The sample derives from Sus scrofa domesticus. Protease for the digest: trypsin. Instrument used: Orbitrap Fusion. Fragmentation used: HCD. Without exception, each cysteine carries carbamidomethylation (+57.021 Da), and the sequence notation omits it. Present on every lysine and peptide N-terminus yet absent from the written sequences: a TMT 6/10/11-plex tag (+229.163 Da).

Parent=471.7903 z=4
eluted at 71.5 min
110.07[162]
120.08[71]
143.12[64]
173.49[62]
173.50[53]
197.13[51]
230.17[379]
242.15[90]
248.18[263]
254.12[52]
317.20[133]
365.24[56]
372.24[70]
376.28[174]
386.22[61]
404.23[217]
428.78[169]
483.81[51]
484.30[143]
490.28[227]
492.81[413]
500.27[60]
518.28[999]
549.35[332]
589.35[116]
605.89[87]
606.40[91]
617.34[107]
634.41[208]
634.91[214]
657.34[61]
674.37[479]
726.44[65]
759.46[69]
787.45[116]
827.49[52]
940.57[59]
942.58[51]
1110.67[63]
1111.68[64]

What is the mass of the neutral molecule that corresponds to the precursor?
1883.132 Da [(m/z − 1.00728) × 4].

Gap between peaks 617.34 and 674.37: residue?
The step is 57.03; glycine (G) has residue mass 57.02 and matches it.

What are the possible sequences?
SSNVGLIQLNRPK
Match confidence: secure, 99%
Also possible: none in contention

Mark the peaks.
mz,ion
518.28,b_3
674.37,b_5
492.81,y_6 2+
230.17,cleaved tag
549.35,y_7 2+
490.28,a_3
404.23,b_2
634.91,y_9 2+ 13C
634.41,y_9 2+
376.28,y_1
428.78,y_5 2+
484.30,y_6-NH3 2+
317.20,b_1
589.35,a_4
787.45,b_6
617.34,b_4
606.40,y_8 2+ 13C
242.15,int IQ
605.89,y_8 2+
372.24,y_4 2+
759.46,a_6
726.44,y_4-NH3
657.34,b_5-NH3
386.22,b_2-H2O
500.27,b_3-H2O
942.58,precursor 2+

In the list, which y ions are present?
y1, y4, y5, y6, y7, y8 and y9.

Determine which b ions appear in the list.
b1, b2, b3, b4, b5 and b6.

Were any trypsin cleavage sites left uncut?
It has none.